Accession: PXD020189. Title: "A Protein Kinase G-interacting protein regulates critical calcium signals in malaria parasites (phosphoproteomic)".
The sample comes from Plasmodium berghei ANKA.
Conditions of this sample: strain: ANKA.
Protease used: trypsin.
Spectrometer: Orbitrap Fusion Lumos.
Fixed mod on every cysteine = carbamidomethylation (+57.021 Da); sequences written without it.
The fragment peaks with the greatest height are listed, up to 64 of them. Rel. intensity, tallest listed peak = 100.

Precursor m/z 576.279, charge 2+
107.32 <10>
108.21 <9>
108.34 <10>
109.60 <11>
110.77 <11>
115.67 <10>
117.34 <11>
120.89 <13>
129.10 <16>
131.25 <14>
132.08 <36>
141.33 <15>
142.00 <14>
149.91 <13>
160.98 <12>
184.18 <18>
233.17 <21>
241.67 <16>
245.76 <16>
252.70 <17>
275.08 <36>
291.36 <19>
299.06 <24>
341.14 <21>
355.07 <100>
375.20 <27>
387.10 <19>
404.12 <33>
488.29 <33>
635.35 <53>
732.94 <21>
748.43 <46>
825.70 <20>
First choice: NCEIFLNNK (99%)
Mods: only the fixed ones | Molecular formula: C49H78N14O16S | Explained intensity: 35% | Backbone bonds with an ion: 5 of 8 | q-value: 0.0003 | Source protein: WD repeat-containing protein 65, putative (PBANKA_1035700, A0A509AL87) | Observed mass: 1150.543 Da | Residues the ladder does not order: N1-C2, N7-K9
What each peak is: 129.10: y1-H2O, 275.08: b2, 375.20: y3, 387.10: b3-NH3, 404.12: b3, 488.29: y4, 635.35: y5, 748.43: y6